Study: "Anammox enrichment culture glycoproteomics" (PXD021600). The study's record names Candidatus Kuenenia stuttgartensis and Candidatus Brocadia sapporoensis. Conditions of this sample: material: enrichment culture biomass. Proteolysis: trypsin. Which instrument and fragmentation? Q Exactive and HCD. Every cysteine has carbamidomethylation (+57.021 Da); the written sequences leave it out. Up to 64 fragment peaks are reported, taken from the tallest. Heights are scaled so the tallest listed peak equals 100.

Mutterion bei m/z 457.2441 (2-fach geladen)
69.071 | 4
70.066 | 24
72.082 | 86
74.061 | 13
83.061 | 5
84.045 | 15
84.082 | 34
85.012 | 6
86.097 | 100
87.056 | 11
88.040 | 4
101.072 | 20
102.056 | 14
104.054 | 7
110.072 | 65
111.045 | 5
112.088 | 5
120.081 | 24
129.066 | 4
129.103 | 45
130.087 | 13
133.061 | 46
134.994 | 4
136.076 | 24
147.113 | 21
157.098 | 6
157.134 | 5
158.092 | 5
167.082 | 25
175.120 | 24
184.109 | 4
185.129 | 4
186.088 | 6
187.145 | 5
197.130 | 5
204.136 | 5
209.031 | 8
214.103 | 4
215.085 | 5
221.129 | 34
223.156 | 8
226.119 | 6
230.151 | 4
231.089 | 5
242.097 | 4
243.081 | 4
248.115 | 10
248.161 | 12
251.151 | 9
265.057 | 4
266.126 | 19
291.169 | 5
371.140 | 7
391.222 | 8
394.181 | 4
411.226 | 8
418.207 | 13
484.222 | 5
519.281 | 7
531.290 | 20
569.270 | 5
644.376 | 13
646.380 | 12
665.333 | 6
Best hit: unidentified